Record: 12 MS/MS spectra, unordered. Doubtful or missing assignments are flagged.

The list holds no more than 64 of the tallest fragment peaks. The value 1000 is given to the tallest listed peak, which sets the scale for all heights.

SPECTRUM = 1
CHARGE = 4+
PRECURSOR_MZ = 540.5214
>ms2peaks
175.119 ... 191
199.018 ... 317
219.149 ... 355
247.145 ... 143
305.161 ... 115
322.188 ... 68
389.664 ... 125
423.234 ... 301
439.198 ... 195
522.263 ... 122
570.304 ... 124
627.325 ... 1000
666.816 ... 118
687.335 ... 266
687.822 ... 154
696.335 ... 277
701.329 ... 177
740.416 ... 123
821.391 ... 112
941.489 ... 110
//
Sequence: VFVQHIDVLENSLGFTFR and a calcium ion in place of two protons (+37.947 Da), position not fixed by the fragments - 0.90
Taxon: Rattus norvegicus
Fragment assignments: y(1) = 175.12, a(2) = 219.15, b(2) = 247.15, y(2)-NH3 = 305.16, y(2) = 322.19, y(3) = 423.23, b(7)^2 = 439.20, y(4) = 570.30, y(5) = 627.33, b(11)^2 = 666.82, y(17)^3 = 687.34, b(12)-H2O^2 = 701.33, y(6) = 740.42, y(8) = 941.49

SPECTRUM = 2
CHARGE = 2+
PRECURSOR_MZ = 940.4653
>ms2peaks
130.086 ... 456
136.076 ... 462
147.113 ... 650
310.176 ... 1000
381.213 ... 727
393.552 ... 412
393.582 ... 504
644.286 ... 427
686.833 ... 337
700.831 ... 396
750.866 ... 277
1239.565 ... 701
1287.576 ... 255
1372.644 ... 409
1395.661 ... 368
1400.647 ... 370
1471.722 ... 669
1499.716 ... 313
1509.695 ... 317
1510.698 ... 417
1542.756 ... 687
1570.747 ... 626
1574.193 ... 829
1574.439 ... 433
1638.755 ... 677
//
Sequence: IKENGVC(+57.02)TEFSLVAYK and a sodium ion in place of a proton (+21.982 Da), position not fixed by the fragments - 0.90
Fragment assignments: y(1)-NH3 = 130.09, imm Y = 136.08, y(1) = 147.11, y(2) = 310.18, y(3) = 381.21, b(11)^2 = 644.29, b(12)^2 = 700.83, y(10) = 1239.57, b(11) = 1287.58, a(12) = 1372.64, y(12) = 1395.66, b(12) = 1400.65, a(13) = 1471.72, b(13) = 1499.72, y(13) = 1509.70, y(13) isotope = 1510.70, a(14) = 1542.76, b(14) = 1570.75, y(14) = 1638.76

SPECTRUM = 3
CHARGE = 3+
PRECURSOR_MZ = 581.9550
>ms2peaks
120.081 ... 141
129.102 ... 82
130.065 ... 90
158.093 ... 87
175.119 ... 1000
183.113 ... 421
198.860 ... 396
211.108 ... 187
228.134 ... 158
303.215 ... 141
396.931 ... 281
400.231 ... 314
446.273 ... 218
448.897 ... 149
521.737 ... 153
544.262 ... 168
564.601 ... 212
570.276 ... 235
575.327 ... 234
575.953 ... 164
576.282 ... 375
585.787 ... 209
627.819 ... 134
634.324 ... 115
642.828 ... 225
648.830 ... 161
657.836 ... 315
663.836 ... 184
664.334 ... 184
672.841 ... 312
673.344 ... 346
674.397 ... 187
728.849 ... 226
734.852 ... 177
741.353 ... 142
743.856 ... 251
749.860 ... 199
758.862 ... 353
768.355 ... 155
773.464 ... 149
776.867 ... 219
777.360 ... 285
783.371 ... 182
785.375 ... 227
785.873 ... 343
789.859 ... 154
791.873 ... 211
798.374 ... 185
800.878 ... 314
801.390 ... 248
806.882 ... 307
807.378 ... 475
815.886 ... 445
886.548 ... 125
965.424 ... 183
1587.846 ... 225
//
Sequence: LNGDWFSIVVASNKR, carrying a calcium ion in place of two protons (+37.947 Da) at an undetermined site - 0.90
Fragment assignments: imm F = 120.08, y(1)-NH3 = 158.09, y(1) = 175.12, b(2)-NH3 = 211.11, b(2) = 228.13, y(2) = 303.22, y(3)-NH3 = 400.23, y(14)^3 = 544.26, y(5) = 575.33, prec-H2O^3 = 575.95, prec-NH3^3 = 576.28, y(6) = 674.40, y(13)-H2O^2 = 749.86, y(13)^2 = 758.86, y(7) = 773.46, b(14)-NH3^2 = 776.87, b(14)^2 = 785.38, b(14)^2 isotope = 785.87, y(14)-H2O^2 = 806.88, y(14)-NH3^2 = 807.38, y(14)^2 = 815.89, y(8) = 886.55

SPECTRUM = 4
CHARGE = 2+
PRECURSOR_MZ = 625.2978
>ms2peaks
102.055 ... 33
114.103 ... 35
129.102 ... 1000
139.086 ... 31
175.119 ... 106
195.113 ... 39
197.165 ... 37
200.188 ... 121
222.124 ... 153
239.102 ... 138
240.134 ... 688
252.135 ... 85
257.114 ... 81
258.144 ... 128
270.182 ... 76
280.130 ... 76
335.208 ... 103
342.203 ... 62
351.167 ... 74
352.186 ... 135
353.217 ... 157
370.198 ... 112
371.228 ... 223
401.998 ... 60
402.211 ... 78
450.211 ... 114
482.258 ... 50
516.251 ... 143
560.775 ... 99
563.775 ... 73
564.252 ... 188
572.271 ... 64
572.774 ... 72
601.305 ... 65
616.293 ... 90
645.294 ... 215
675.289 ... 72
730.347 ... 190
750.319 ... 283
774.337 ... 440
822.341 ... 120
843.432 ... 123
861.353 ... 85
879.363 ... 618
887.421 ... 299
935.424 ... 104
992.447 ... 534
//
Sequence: EKIEE(+57.02)NGSMR - 0.70 or anything else - 0.30
Fragment assignments: a(1) = 102.06, y(1) = 175.12, b(2)-H2O = 240.13, b(2) = 258.14, b(3)-H2O = 353.22, b(3) = 371.23, y(4) = 450.21, b(4)-H2O = 482.26, y(9)^2 = 560.78, y(5) = 564.25, prec-H2O^2 = 616.29, y(6) = 750.32, y(7)-H2O = 861.35, y(7) = 879.36, y(8) = 992.45

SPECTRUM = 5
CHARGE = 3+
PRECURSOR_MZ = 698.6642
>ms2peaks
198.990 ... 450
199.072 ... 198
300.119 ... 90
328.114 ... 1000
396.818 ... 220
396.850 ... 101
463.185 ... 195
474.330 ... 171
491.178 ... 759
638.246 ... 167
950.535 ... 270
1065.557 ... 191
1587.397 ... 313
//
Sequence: (+26.02)-DGEYFVEYDGGNTFTILK - 0.40 or anything else - 0.60
Fragment assignments: b(2) = 199.07, a(3) = 300.12, b(3) = 328.11, a(4) = 463.19, y(4) = 474.33, b(4) = 491.18, b(5) = 638.25, y(9) = 950.54, y(10) = 1065.56

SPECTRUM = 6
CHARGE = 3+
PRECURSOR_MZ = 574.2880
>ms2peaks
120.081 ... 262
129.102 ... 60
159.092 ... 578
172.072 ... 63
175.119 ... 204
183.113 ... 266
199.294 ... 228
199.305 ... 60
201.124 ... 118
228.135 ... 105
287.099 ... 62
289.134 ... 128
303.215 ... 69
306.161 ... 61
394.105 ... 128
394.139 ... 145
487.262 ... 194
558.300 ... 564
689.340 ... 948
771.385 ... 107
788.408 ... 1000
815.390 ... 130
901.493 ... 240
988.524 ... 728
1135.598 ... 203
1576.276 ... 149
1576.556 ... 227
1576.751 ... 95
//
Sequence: LNGDWFSIVMASD(-18.01)KR - 0.50 or LNGDWFSIVMAS(-18.01)DKR - 0.40
Fragment assignments, assuming the first: imm F = 120.08, imm W = 159.09, NG internal = 172.07, y(1) = 175.12, SI-H2O internal = 183.11, SI internal = 201.12, b(2) = 228.14, NGD internal = 287.10, y(2) = 303.22, y(4) = 487.26, y(5) = 558.30, y(6) = 689.34, y(7)-NH3 = 771.39, y(7) = 788.41, y(8) = 901.49, y(9) = 988.52, y(10) = 1135.60

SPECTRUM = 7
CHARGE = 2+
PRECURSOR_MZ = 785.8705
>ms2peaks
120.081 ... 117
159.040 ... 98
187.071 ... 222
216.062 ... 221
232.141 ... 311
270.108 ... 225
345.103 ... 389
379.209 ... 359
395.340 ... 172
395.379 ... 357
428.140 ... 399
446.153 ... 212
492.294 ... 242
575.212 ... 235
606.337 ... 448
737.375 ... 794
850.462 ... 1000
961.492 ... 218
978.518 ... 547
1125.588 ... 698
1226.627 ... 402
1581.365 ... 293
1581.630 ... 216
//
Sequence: (+43.01)-DGETFQLMNLFGR - 0.90
PTMs: carbamylation on the N-terminus; Calculated monoisotopic mass: 1569.7246 Da; Precursor mass error: +1.2 ppm; Backbone bonds with an ion: 11 of 12; Taxon: Rattus norvegicus
Fragment assignments: imm F = 120.08, b(1) = 159.04, GE internal = 187.07, b(2) = 216.06, y(2) = 232.14, b(3) = 345.10, y(3) = 379.21, b(4)-H2O = 428.14, b(4) = 446.15, y(4) = 492.29, b(5)-H2O = 575.21, y(5) = 606.34, y(6) = 737.38, y(7) = 850.46, y(8)-NH3 = 961.49, y(8) = 978.52, y(9) = 1125.59, y(10) = 1226.63

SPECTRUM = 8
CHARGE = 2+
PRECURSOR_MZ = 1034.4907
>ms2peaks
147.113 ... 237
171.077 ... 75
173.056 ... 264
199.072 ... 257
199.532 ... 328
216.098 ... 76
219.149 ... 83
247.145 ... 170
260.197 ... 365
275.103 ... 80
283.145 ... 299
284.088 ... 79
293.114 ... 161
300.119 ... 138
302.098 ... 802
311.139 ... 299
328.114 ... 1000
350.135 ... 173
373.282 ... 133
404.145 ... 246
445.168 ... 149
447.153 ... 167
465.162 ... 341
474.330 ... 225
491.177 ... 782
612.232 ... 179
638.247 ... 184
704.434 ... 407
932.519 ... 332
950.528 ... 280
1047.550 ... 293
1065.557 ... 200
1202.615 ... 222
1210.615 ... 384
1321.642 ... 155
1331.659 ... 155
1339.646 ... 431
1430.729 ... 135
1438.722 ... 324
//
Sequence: (+26.02)-DGEYFVEHDGGNTFTILK - 0.75 or anything else - 0.25
Fragment assignments: y(1) = 147.11, a(2) = 171.08, DG internal = 173.06, b(2) = 199.07, NT internal = 216.10, FV-CO internal = 219.15, FV internal = 247.15, y(2) = 260.20, EY-H2O internal = 275.10, YF-CO internal = 283.15, EY internal = 293.11, a(3) = 300.12, YF internal = 311.14, b(3) = 328.11, GEY internal = 350.14, y(3) = 373.28, y(4) = 474.33, b(4) = 491.18, b(5) = 638.25, y(6)-H2O = 704.43, y(9)-H2O = 932.52, y(9) = 950.53, y(10)-H2O = 1047.55, y(10) = 1065.56, y(11) = 1202.62, y(12) = 1331.66, y(13) = 1430.73

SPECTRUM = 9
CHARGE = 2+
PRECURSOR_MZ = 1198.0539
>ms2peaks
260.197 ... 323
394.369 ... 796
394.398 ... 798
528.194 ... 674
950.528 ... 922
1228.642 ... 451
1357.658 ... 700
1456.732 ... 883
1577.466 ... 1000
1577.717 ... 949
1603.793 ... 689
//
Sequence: TPEDGEYFVEYDGGNTFTILK - 0.90
PTMs: none; Calculated monoisotopic mass: 2394.0903 Da; Precursor mass error: +1.2 ppm; Backbone bonds with an ion: 5 of 20
Fragment assignments: y(2) = 260.20, PEDGE internal = 528.19, y(9) = 950.53, y(12) = 1357.66, y(13) = 1456.73, y(14) = 1603.79

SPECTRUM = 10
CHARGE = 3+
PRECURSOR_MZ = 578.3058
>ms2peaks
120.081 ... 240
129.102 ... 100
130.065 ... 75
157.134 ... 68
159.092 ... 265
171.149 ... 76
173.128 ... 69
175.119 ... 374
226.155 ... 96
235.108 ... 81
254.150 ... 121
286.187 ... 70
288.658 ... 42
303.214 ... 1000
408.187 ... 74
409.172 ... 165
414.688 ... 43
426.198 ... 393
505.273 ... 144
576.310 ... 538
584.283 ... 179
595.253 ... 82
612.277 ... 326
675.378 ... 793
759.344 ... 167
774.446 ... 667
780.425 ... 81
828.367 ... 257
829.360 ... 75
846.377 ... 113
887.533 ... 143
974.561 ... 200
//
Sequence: (+26.02)-LNGDWFSIVVASDKR - 0.90
PTMs: an acetaldehyde adduct on the N-terminus; Calculated monoisotopic mass: 1731.8944 Da; Precursor mass error: +0.7 ppm; Backbone bonds with an ion: 11 of 14
Fragment assignments: imm F = 120.08, imm W = 159.09, y(1) = 175.12, a(2) = 226.16, FS internal = 235.11, b(2) = 254.15, y(2)-NH3 = 286.19, y(5)^2 = 288.66, y(2) = 303.21, b(4)-H2O = 408.19, b(4)-NH3 = 409.17, b(4) = 426.20, y(4) = 505.27, y(5) = 576.31, a(5) = 584.28, b(5)-NH3 = 595.25, b(5) = 612.28, y(6) = 675.38, b(6) = 759.34, y(7) = 774.45, b(7)-H2O = 828.37, b(7) = 846.38, y(8) = 887.53, y(9) = 974.56

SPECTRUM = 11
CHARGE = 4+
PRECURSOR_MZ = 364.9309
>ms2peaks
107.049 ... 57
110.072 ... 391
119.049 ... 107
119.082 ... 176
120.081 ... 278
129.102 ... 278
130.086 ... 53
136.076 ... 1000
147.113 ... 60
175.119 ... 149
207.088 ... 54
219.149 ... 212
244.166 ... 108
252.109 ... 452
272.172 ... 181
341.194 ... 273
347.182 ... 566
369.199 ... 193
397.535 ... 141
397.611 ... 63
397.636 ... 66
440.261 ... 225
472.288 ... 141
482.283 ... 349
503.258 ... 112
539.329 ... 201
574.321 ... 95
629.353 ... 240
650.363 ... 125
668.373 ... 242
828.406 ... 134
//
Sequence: HNLYTC(+57.02)EVVH(+57.02)K - 0.90
PTMs: carbamidomethylation on C6 and carbamidomethylation on H10; Calculated monoisotopic mass: 1455.6929 Da; Precursor mass error: +1.1 ppm; Backbone bonds with an ion: 7 of 10
Fragment assignments: imm H = 110.07, y(1)-H2O = 129.10, y(1)-NH3 = 130.09, imm Y = 136.08, y(1) = 147.11, b(2) = 252.11, y(2) = 341.19, b(3)-H2O = 347.18, y(3) = 440.26, y(4) = 539.33, y(5)-H2O = 650.36, y(5) = 668.37, y(6) = 828.41

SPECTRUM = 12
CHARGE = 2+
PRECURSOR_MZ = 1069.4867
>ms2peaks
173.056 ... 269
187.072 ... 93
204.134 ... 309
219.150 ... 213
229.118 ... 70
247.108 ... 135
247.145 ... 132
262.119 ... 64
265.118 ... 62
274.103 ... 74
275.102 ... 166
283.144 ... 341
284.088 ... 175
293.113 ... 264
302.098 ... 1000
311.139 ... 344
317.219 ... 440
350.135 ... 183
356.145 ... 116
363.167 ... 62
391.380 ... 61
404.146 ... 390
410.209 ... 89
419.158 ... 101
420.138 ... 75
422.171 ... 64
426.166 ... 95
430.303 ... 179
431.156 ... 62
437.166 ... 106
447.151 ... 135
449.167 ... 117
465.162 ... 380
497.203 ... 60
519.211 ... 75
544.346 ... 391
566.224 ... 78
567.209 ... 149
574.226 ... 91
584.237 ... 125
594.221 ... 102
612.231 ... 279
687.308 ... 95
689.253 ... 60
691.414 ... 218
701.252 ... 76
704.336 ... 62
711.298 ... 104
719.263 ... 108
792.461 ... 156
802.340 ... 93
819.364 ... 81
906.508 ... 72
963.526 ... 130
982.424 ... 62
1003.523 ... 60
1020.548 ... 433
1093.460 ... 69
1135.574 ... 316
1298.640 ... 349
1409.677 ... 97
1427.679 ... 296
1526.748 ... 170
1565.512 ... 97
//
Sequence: no reliable match

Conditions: The material is from Rattus norvegicus. Enzymatic digestion was performed using trypsin.